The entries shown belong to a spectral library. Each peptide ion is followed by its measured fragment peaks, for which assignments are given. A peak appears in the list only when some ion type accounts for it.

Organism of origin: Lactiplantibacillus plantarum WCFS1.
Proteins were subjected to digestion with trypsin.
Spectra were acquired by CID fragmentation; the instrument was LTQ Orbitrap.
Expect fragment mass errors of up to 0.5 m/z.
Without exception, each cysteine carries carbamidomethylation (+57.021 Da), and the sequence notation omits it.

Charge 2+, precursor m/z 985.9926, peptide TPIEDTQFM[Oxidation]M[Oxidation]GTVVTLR
• [389.3, 10000] [y3]
• [488.3, 6865] [y4]
• [556.3, 2840] [b5]
• [587.4, 2704] [y5]
• [688.4, 2750] [y6]
• [745.4, 6651] [y7]
• [785.2, 4622] [b7]
• [892.5, 5083] [y8]
• [932.4, 2217] [b8]
• [935.6, 2236] [y16++]
• [977.0, 9118] [prec-H2O++]
• [1039.5, 8224] [y9]
• [1186.6, 9261] [y10]
• [1415.6, 5474] [y12]
• [1530.7, 4234] [y13]
• [1582.7, 7539] [b14]
How sure: firm

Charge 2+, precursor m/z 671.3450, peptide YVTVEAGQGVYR
• [437.4, 2152] [y3]
• [531.5, 1873] [y10-H2O++]
• [564.3, 2598] [a5]
• [622.2, 10000] [y5]
• [662.0, 5298] [prec-H2O++]
• [679.3, 3032] [y6]
• [750.5, 5430] [y7]
• [751.3, 1920] [y7 isotope]
• [879.4, 6685] [y8]
How sure: firm